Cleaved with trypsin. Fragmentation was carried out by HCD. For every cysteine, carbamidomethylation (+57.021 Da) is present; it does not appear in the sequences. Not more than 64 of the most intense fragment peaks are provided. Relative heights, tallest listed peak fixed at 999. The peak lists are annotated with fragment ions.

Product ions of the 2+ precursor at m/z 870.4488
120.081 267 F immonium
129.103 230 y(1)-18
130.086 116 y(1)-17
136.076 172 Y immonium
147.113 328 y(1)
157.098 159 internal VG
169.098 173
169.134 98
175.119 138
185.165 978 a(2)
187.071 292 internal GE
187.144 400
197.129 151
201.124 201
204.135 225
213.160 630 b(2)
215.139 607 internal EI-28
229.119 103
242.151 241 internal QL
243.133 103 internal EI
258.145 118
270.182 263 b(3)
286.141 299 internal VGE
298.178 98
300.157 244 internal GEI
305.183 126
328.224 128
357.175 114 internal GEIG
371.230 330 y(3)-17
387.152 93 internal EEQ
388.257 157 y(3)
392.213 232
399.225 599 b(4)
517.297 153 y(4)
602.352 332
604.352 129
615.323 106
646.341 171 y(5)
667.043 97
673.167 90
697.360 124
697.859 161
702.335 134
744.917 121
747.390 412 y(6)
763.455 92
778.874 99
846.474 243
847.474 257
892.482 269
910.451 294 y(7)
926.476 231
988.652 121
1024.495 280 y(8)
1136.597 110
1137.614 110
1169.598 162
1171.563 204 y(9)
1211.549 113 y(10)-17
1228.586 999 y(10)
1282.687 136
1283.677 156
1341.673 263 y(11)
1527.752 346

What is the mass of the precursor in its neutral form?
M = (m/z − 1.00728) × 2 = 1738.883 Da.

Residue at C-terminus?
It is lysine (K).

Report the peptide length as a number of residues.
It contains 15 residues.

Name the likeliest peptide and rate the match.
IVGEIGFNYTEEQLK
P(correct): 99%

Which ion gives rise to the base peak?
mz=1228.586; ion=y(10); description=the last 10 residues (GFNYTEEQLK), charge 1+

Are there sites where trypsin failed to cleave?
Count: 0.